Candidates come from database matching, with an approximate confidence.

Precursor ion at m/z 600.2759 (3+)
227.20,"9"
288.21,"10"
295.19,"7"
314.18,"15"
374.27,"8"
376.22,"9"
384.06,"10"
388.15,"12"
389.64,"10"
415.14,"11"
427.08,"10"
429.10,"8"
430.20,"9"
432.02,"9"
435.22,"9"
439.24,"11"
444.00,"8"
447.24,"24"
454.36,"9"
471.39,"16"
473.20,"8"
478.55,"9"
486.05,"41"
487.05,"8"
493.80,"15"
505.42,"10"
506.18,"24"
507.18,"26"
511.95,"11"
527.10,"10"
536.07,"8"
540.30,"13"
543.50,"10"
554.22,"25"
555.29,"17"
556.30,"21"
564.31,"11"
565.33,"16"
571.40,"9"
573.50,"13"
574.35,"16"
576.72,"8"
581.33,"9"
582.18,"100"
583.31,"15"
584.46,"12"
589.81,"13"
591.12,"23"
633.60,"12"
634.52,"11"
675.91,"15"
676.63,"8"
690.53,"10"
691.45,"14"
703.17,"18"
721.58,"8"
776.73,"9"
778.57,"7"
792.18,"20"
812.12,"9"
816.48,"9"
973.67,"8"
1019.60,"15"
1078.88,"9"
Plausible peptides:
* DTSGAAALEMMSQAM[Oxidation]IR (0.99)
PTMs: oxidation on M15
Elemental formula: C71H123N21O27S3
Bonds covered: 6 of 16
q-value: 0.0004
Source protein: RNA polymerase II-associated factor 1 homolog (PAF1, Q8N7H5)
Organism: Homo sapiens
Neutral mass: 1797.806 Da
Residues the ladder does not order: D1-T2, S3-E9, S12-Q13, I16-R17
Peaks accounted for: 288.21 y2; 435.22 y3; 506.18 y4; 721.58 y6; 792.18 y15++; 816.48 b9; 574.35 b7 or b12-H2O++

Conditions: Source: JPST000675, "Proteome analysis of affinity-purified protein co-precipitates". The sample under study is from Homo sapiens. Proteins co-purifying with affinity-purified constructs from nucleosome/chromatin fractions of HEK293T cells were identified by mass spectrometry. Affinity purification from nucleosome/chromatin fractions of HEK293T cells expressing tagged constructs; LC-MS/MS on LTQ Orbitrap Elite or Orbitrap Fusion with CID fragmentation. Recorded for this sample: strain: HEK293T; material: nucleosome/chromatin fraction; extract: affinity purification. Protease for the digest: trypsin. Fragments were measured at unit resolution, so match them within 0.5 m/z.